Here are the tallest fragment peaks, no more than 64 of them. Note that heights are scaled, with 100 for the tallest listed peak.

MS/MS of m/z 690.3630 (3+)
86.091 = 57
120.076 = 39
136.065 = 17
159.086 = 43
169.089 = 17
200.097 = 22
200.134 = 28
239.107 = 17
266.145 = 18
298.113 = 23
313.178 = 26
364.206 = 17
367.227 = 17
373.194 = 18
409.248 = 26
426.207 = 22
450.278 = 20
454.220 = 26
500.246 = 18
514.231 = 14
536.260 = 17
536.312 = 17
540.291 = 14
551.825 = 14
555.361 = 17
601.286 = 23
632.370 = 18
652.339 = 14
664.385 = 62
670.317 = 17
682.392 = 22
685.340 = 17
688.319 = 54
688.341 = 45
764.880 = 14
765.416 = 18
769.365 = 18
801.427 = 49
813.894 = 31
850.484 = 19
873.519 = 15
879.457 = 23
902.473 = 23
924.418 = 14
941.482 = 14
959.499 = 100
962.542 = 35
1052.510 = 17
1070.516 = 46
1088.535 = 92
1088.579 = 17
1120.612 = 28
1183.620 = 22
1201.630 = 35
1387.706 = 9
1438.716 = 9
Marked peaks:
601.286,y5
688.319,y6 +S
801.427,y7 +L
902.473,y8 +T
959.499,y9 +G
1088.535,y10 +E
1201.630,y11 +L
1387.706,y12 +W
682.392,b6
670.317,y6-H2O
941.482,y9-H2O
1070.516,y10-H2O
536.260,y10-NH3++
1183.620,y11-H2O
685.340,y12-H2O++
813.894,y14-NH3++
409.248,b4-NH3
536.312,b5-H2O
664.385,b6-H2O
850.484,b7-H2O
Assignment: QAIIQQWLEGTLSESTHK
Estimated confidence: good, 90%
Elemental formula: C91H145N25O30 | Matched intensity: 47% | Cleavages seen: 8 of 17 | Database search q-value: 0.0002 | From protein: Conserved oligomeric Golgi complex subunit 2 (COG2, Q14746) | Position in protein: 628-645 | Species: Homo sapiens | Residues the ladder does not order: Q1-Q6, E14-K18

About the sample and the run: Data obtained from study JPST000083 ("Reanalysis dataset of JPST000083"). The origin of the sample is Homo sapiens. Sample details: strain: 414C2 induced pluripotent stem cell line; material: cells. Digest: trypsin. The mass spectrometer was TripleTOF 5600.